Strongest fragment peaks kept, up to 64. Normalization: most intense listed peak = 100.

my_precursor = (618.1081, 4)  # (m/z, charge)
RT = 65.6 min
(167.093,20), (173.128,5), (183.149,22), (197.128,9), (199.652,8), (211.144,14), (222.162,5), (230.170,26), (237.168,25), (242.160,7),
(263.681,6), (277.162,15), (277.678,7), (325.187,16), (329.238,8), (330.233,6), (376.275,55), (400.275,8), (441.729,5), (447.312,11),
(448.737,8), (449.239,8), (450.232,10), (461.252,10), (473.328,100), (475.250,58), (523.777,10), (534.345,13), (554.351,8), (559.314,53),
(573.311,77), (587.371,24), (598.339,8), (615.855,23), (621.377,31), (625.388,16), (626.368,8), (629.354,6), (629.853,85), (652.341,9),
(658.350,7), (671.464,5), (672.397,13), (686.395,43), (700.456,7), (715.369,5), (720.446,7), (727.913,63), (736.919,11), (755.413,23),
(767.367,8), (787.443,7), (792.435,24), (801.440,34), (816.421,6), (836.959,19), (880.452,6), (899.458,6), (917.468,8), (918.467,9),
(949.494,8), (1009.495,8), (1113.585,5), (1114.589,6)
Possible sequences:
* [TMT6plex]-VAPEEH[Carbamidomethyl]PVLLTEAPLNPK[TMT6plex] - 90%
Modified residues: a TMT 6/10/11-plex tag on the N-terminus, carbamidomethylation on H6 and a TMT 6/10/11-plex tag on K18
Chemical formula: C107[13C]8H187N25[15N]2O32
Monoisotopic mass: 2468.4045 Da
Precursor mass error: -0.5 ppm
Intensity explained: 66%
Bond coverage: 16 of 17
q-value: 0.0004
Measured neutral mass: 2468.403 Da
Stretches of unproven order: P3-E4
Assignments: y1 (376.275), y2 (473.328), y2++ (237.168), y3 (587.371), y4 (700.456), b1 (329.238), b2 (400.275), b4 (626.368), b5 (755.413), b6 (949.494), b6++ (475.250), b7++ (523.777), b8++ (573.311), b9++ (629.853), b10++ (686.395), b11++ (736.919), b12++ (801.440), b13++ (836.959), b11-H2O++ (727.913), b12-H2O++ (792.435), int. PL-CO (183.149), int. PV (197.128), int. PL (211.144), int. PLN (325.187), intact tag (230.170)

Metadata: Sample: Drosophila melanogaster. Recorded for this sample: material: embryos; time: 18-24 h after egg laying; extract: anti-HA immunoprecipitation; mixed conditions: BRWD3-HA IP and Oregon-R control IP, 3 replicates each. Proteins were proteolysed with trypsin. Mass spectrometer: Orbitrap Fusion. Fragmentation method: HCD.